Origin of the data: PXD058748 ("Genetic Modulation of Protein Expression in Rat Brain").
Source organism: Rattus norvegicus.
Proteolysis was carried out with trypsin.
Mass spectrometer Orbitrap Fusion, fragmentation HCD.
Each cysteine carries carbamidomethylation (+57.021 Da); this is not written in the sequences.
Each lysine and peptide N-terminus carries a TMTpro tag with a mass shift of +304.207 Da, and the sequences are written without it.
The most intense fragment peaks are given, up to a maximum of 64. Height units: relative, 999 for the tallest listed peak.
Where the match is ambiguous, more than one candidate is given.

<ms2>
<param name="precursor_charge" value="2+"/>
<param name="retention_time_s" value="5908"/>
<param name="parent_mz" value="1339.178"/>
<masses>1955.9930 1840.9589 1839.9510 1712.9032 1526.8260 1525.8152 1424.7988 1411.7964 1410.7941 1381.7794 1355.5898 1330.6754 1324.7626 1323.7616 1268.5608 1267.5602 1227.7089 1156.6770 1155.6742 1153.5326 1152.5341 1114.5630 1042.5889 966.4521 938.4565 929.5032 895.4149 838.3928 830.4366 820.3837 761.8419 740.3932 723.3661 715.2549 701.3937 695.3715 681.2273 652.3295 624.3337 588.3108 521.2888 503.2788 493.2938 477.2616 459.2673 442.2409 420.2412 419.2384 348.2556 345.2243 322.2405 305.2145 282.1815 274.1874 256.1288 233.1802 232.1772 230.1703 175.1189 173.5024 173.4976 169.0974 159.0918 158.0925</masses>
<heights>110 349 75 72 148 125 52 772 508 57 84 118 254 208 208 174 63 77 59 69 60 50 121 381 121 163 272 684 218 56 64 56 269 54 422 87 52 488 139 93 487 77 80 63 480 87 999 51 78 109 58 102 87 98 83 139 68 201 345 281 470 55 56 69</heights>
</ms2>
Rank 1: DTMADGAWDSPALLVELENAVR
Confidence in the match: near certain, 99%
Mods: only the fixed ones | Calculated monoisotopic mass: 2676.3390 Da | Bonds covered: 20 of 21 | Source protein: Neuronal pentraxin receptor (Nptxr, O35764) | Position in protein: 172-193 | Taxon: Rattus norvegicus | Measured neutral mass: 2676.341 Da | Order taken from the database: P11-A12
Matched peaks:
158.09: y1-NH3
159.09: immonium W
169.10: internal-PA
175.12: y1
256.13: internal-SPA
274.19: y2
282.18: internal-PAL
305.21: cleaved tag
345.22: y3
420.24: b1
442.24: y4-NH3
459.27: y4
493.29: a2
503.28: b2-H2O
521.29: b2
588.31: y5
624.33: a3
652.33: b3
695.37: a4
701.39: y6
723.37: b4
820.38: b5-H2O
830.44: y7
838.39: b5
895.41: b6
929.50: y8
938.46: a7
966.45: b7
1042.59: y9
1152.53: b8
1153.53: b8+i
1155.67: y10
1156.68: y10+i
1267.56: b9
1268.56: b9+i
1323.76: y12
1324.76: y12+i
1410.79: y13
1411.80: y13+i
1525.82: y14
1526.83: y14+i
1839.95: y17